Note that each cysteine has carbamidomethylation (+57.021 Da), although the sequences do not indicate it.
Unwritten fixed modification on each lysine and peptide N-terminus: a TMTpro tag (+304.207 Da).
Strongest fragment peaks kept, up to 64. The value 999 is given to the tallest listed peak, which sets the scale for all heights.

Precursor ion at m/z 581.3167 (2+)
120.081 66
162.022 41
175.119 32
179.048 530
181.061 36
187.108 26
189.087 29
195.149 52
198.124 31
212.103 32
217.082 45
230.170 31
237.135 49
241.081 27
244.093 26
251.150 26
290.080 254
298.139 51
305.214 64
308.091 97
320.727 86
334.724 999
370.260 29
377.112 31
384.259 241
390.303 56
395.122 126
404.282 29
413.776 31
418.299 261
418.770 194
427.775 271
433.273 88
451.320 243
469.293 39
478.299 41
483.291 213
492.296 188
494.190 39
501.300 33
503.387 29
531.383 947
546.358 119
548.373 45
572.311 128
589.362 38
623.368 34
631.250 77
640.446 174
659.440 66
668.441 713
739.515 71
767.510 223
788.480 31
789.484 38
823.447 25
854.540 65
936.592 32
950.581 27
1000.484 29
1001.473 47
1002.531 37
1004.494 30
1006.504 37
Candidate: LLHVSEC [firm, 99%]
PTMs: only the fixed ones | Share of listed intensity explained: 66% | Measured neutral mass: 1160.619 Da | Peptide ends: one end was not made by the enzyme | Stretches of unproven order: none
Labelled peaks: y1 = 179.048, internal VS = 187.108, internal SE-CO = 189.087, internal SE = 217.082, internal HV = 237.135, internal LH = 251.150, y2-H2O = 290.080, tag ion = 305.214, y2 = 308.091, y3-H2O = 377.112, b4++ = 384.259, a1 = 390.303, y3 = 395.122, b1 = 418.299, b5-H2O++ = 418.770, b5++ = 427.775, b6-H2O++ = 483.291, b6++ = 492.296, y4 = 494.190, a2 = 503.387, b2 = 531.383, precursor-H2O++ = 572.311, y5 = 631.250, a3 = 640.446, b3 = 668.441, a4 = 739.515, b4 = 767.510, b5 = 854.540

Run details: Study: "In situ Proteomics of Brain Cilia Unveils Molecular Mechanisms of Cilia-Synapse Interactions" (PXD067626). organism=Mus musculus. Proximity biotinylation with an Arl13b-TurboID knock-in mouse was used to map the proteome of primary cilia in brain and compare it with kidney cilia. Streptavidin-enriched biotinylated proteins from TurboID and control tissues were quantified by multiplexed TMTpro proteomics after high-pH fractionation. Conditions of this sample: extract: streptavidin-enriched biotinylated proteins; fraction: fraction 4. The digestion used trypsin. Fragmented using HCD.